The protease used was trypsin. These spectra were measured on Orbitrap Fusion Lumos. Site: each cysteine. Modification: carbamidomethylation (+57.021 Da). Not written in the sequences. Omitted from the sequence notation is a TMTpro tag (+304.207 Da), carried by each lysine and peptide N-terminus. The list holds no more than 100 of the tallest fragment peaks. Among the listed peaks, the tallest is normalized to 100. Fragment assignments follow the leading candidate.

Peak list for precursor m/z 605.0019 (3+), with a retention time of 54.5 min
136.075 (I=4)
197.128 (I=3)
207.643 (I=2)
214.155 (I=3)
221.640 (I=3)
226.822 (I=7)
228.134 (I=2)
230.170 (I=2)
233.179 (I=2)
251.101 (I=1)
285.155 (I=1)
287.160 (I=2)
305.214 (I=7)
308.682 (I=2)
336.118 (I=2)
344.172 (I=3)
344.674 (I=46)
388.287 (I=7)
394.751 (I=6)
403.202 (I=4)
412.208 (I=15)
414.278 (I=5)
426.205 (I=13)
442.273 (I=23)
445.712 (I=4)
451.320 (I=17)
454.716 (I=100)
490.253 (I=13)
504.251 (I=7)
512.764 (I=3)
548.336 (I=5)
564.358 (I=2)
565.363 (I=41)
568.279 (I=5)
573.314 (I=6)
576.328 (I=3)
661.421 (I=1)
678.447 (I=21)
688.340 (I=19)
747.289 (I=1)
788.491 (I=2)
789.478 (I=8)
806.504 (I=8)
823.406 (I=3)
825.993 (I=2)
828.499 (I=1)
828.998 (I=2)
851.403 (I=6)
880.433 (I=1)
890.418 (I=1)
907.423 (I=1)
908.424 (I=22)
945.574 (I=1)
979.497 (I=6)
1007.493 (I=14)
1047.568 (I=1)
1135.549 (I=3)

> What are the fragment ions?
451.320 -> y1+; 565.363 -> y2+; 678.447 -> y3+; 806.504 -> y4+; 442.273 -> b1+; 221.640 -> b1++; 573.314 -> b2+; 287.160 -> b2++; 688.340 -> b3+; 344.674 -> b3++; 851.403 -> b4+; 426.205 -> b4++; 908.424 -> b5+; 454.716 -> b5++; 1007.493 -> b6+; 504.251 -> b6++; 1135.549 -> b7+; 568.279 -> b7++; 548.336 -> y2-NH3+; 661.421 -> y3-NH3+; 788.491 -> y4-H2O+; 789.478 -> y4-NH3+; 945.574 -> y6-NH3+; 890.418 -> b5-H2O+; 445.712 -> b5-H2O++; 414.278 -> a1+; 823.406 -> a4+; 880.433 -> a5+; 979.497 -> a6+; 228.134 -> int(VQ); 285.155 -> int(GVQ); 336.118 -> int(DYG); 136.075 -> imm(Y); 305.214 -> whole tag

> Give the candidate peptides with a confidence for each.
HMDYGVQINK, very high, 99%

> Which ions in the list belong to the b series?
b1, b2, b3, b4, b5, b6 and b7.

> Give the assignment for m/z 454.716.
m/z 454.716 represents b5++, namely the first 5 residues (HMDYG), charge 2+.